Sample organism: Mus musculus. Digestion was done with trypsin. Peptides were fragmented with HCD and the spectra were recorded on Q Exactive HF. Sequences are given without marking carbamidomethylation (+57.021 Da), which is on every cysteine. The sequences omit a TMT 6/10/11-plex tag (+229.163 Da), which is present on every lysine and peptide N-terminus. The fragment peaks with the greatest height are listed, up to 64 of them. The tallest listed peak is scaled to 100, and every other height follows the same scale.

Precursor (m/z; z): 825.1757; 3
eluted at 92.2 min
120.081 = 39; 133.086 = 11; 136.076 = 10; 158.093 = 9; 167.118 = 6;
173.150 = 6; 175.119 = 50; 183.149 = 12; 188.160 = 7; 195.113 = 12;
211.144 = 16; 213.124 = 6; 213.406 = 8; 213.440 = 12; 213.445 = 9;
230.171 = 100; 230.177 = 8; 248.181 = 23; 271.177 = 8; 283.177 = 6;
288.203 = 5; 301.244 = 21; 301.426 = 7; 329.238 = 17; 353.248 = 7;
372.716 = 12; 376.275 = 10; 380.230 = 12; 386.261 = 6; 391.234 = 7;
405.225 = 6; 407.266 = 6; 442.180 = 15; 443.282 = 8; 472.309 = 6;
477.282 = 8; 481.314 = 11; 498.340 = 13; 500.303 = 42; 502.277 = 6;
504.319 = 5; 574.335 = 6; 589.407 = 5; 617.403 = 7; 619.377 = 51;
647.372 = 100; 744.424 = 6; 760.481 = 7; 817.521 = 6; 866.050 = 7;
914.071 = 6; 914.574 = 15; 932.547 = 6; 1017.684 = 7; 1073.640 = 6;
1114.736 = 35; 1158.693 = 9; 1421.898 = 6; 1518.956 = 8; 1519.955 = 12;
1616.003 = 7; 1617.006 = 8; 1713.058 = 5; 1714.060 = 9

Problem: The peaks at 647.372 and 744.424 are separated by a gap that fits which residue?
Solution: The gap equals 97.052 and corresponds to proline (P), which has a residue mass of 97.053.

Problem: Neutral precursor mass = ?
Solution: (m/z − 1.00728) × 3 = 2472.505 Da.

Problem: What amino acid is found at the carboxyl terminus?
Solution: Arginine, i.e. R.

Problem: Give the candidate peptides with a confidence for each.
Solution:
1. VGGGFPPPPPARPPPVLLPLLR: near certain

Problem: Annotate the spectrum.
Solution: y1 175.119 | y2 288.203 | y4 498.340 | y9 1017.684 | y10 1114.736 | y17(2+) 914.071 | b1 329.238 | b2 386.261 | b3 443.282 | b4 500.303 | b5 647.372 | b6 744.424 | y1-NH3 158.093 | y2-NH3 271.177 | y4-NH3 481.314 | y13-NH3 1421.898 | y14-NH3 1518.956 | y15-NH3 1616.003 | y16-NH3 1713.058 | a1 301.244 | a4 472.309 | a5 619.377 | int PP-CO 167.118 | int LP-CO 183.149 | int PP 195.113 | int LP 211.144 | int PPPV 391.234 | int PPVL 407.266 | int PPPVL 504.319 | int PPPVLL 617.403 | immonium F 120.081 | cleaved tag 230.171 | y14-NH3 isotope 1519.955 | y15-NH3 isotope 1617.006 | y16-NH3 isotope 1714.060

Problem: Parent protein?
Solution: non-specific serine/threonine protein kinase (Lmtk3, A0A3B2WCD2), residues 1323 to 1344.

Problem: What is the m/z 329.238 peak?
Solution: The annotation at m/z 329.238 is b1, which stands for the first residue (V), charge 1+.